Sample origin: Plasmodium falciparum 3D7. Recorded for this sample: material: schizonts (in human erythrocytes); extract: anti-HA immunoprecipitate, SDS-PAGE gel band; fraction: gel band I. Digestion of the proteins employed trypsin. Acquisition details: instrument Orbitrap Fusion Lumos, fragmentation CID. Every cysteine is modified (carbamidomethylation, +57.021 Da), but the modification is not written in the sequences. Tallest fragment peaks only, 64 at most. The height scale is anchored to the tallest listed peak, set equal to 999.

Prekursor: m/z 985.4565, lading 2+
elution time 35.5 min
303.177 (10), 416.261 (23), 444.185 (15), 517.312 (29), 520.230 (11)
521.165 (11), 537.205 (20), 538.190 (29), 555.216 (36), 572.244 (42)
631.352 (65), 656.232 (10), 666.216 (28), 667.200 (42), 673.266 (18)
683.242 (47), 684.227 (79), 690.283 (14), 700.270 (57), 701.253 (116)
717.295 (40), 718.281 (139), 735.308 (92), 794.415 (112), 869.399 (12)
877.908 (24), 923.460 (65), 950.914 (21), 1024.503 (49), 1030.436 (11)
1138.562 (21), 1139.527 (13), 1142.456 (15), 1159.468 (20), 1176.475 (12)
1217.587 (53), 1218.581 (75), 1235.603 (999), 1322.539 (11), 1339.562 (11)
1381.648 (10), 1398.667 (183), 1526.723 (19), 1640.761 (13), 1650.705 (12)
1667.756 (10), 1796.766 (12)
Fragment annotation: y(2) at 303.18, y(3) at 416.26, b(4) at 444.19, y(4) at 517.31, b(5)-NH3 at 555.22, b(5) at 572.24, y(5) at 631.35, b(6)-H2O at 717.30, b(6)-NH3 at 718.28, b(6) at 735.31, y(6) at 794.42, y(14)-NH3++ at 869.40, y(14)++ at 877.91, y(7) at 923.46, y(8) at 1024.50, y(9) at 1138.56, b(10)-NH3 at 1159.47, y(10)-H2O at 1217.59, y(10)-NH3 at 1218.58, y(10) at 1235.60, b(11)-NH3 at 1322.54, b(11) at 1339.56, y(11)-NH3 at 1381.65, y(11) at 1398.67, y(12) at 1526.72, y(13) at 1640.76, b(14)-NH3 at 1650.71
Best match: TNNNQYPNTEYNTIQR
Posterior probability: 99%
Elemental formula: C82H124N26O31
Calculated mass: 1968.8926 Da
Mass error: +3.0 ppm
Intensity explained: 79%
Bonds covered: 13 of 15
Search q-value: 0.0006
Protein's organism: Plasmodium falciparum
Cleavage: one end was not made by the enzyme